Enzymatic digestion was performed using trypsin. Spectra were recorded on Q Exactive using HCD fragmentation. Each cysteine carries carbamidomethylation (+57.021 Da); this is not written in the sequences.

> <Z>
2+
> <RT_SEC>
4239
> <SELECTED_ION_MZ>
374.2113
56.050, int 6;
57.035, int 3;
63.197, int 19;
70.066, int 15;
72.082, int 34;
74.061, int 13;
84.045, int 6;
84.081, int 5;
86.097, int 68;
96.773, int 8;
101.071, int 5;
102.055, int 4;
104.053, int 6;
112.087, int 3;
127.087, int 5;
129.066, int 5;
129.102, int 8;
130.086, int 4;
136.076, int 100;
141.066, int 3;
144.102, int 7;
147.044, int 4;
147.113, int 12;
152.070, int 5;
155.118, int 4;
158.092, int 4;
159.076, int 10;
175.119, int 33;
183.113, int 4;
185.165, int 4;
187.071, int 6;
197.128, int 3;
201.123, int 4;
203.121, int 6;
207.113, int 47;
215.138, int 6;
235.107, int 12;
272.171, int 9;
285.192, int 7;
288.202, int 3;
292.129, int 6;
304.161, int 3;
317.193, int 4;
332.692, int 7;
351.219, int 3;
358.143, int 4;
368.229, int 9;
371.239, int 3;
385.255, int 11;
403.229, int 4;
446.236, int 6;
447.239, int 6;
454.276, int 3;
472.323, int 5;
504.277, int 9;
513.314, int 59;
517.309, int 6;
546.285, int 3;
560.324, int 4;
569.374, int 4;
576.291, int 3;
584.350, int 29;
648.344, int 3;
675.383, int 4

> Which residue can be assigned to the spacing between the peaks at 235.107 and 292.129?
Gap 57.022: glycine (G), residue mass 57.021.

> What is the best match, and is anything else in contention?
{"YAGAPLR": "99%"}

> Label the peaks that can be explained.
| m/z | ion |
|---|---|
| 70.066 | imm. P |
| 86.097 | imm. L/I |
| 101.071 | internal AG-CO |
| 112.087 | imm. R-NH3 |
| 129.066 | internal AG |
| 136.076 | imm. Y |
| 158.092 | y1-NH3 |
| 175.119 | y1 |
| 207.113 | a2 |
| 235.107 | b2 |
| 288.202 | y2 |
| 292.129 | b3 |
| 368.229 | y3-NH3 |
| 385.255 | y3 |
| 513.314 | y5 |
| 584.350 | y6 |

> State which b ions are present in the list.
b2 and b3.

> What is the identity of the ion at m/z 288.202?
The ion at m/z 288.202 is y2, corresponding to the last 2 residues (LR), charge 1+.